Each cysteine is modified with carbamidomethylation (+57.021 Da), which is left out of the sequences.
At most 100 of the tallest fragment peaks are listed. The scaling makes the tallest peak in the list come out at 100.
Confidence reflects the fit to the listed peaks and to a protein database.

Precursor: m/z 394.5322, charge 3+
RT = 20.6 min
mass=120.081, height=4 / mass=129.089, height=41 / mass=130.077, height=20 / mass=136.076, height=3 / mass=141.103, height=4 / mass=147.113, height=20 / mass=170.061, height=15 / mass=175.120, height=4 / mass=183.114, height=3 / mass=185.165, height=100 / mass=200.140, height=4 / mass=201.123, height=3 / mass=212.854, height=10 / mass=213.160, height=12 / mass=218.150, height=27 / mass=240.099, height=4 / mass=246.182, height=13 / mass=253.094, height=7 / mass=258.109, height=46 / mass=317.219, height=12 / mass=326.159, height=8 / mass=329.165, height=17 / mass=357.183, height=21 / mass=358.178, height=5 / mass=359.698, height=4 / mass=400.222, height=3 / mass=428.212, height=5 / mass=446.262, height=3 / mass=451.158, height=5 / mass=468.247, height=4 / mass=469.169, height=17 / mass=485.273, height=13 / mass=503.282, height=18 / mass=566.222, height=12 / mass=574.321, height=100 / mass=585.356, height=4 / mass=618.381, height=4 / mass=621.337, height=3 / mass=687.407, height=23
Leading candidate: SEHDPIEQVK (confidence 0.99)
Molecular formula: C50H80N14O19
Calculated monoisotopic mass: 1180.5724 Da
Precursor error: +2.0 ppm
Bonds covered: 5 of 9
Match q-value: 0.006
From protein: Pyruvate dehydrogenase E1 component subunit alpha (pdhA, Q57D10)
Protein's organism: Brucella abortus
Measured neutral mass: 1180.575 Da
Stretches of unproven order: S1-D4, E7-Q8
Labelled peaks: 147.113 = y1, 246.182 = y2, 451.158 = b4-18, 469.169 = b4, 485.273 = y4-18, 503.282 = y4, 566.222 = b5
Another precursor seems to contribute: VIGAEVAK, 2+, precursor 393.74. Ions: 213.160 = b2, 218.150 = y2, 317.219 = y3, 446.262 = y4, 574.321 = y6, 687.407 = y7

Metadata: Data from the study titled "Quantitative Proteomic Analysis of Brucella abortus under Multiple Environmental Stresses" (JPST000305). Origin (species): Brucella abortus. Recorded for this sample: strain: 104-M; material: cells. Digested with trypsin. Measurements were performed with Q Exactive as the instrument.